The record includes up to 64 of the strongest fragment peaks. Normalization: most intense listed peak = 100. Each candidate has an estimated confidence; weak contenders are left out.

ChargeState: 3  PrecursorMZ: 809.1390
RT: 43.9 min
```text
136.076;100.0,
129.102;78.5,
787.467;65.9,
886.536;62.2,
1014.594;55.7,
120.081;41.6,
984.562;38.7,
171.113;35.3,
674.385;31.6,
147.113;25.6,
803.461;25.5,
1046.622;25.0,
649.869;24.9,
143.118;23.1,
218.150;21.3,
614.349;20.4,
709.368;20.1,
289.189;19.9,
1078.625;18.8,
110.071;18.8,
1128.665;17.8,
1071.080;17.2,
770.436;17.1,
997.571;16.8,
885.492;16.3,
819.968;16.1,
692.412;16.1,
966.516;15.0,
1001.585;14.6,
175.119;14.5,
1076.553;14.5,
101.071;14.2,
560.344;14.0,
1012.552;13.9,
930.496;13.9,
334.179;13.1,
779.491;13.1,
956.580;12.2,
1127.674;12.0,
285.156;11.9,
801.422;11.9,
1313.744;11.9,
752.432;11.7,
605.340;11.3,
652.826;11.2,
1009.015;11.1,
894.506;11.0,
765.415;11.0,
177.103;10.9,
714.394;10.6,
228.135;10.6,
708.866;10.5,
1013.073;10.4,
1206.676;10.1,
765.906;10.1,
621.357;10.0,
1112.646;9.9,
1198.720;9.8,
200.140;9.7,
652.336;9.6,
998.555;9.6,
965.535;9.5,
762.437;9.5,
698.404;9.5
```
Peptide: VAYPIRANVKDALQVLNSALAAK 99%
Modified residues: none
Monoisotopic mass: 2424.3853 Da
Mass error: +4.1 ppm
Matched intensity: 68%
Backbone bonds with an ion: 16 of 22
Protein match: Acetolactate synthase (Amuc_1650, B2UM25)
Species: Akkermansia muciniphila
Order taken from the database: V1-A2, P4-N8, S18-A19
Assigned peaks: Imm-Q (101.071) | y1-H2O (129.102) | Imm-Y (136.076) | a2 (143.118) | y1 (147.113) | b2 (171.113) | y2-H2O (200.140) | y2 (218.150) | int(QV) (228.135) | int(ANV) (285.156) | y3 (289.189) | b3 (334.179) | y6 (560.344) | b11-H2O++ (605.340) | b11++ (614.349) | b12++ (649.869) | y7 (674.385) | y21+++ (752.432) | y15-NH3++ (762.437) | b14++ (770.436) | y8 (787.467) | prec-NH3+++ (803.461) | b15++ (819.968) | b8 (885.492) | y9 (886.536) | b9 (984.562) | y10-NH3 (997.571) | b19++ (1012.552) | y10 (1014.594) | y20++ (1046.622) | b10 (1112.646) | y11 (1127.674) | y12 (1198.720) | y13 (1313.744)

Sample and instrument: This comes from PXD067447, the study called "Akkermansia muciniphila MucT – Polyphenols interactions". The sample was prepared from Akkermansia muciniphila ATCC BAA-835. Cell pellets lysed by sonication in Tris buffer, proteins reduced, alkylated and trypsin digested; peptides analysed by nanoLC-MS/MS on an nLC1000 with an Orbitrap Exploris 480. The enzyme used for digestion was trypsin. Fragmentation was carried out by HCD, with Orbitrap Exploris 480 as the instrument.